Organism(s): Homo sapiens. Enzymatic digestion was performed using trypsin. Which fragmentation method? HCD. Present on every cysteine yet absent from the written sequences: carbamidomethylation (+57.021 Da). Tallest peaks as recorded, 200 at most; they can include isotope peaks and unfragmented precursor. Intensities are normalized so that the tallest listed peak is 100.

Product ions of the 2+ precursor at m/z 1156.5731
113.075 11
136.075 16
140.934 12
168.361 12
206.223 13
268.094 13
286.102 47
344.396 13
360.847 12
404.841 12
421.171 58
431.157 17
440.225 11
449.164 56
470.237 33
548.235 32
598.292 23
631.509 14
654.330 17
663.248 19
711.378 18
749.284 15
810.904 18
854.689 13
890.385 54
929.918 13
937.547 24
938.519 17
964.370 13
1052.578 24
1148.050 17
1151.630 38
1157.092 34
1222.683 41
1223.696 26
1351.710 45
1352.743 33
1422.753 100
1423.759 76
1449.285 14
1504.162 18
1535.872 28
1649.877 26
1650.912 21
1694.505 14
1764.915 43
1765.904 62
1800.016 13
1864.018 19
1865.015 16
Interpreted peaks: y4 (470.237) | y5 +Q (598.292) | y6 +L (711.378) | y8 +LL (937.547) | y9 +D (1052.578) | y10 +V (1151.630) | y11 +A (1222.683) | y12 +E (1351.710) | y13 +A (1422.753) | y14 +L (1535.872) | y15 +N (1649.877) | y16 +D (1764.915) | y17 +V (1864.018) | b3 +[+42.0106]-ADG (286.102) | b4 +Y (449.164) | b5 +V (548.235) | b8 +DNL (890.385) | b3-H2O (268.094) | b4-H2O (431.157) | a4 (421.171) | precursor-NH3++ (1148.050) | imm. Y (136.075) | y11 isotope (1223.696) | y13 isotope (1423.759) | y16 isotope (1765.904) | y17 isotope (1865.015)
Possible sequences:
  [+42.0106]-ADGYVDNLAEAVDLLLQHADK 0.99
Precursor error: -0.7 ppm | Intensity explained: 71% | Backbone bonds with an ion: 14 of 20 | Protein's organism: Homo sapiens | Residues whose order the peaks leave open: A1-G3, H18-K21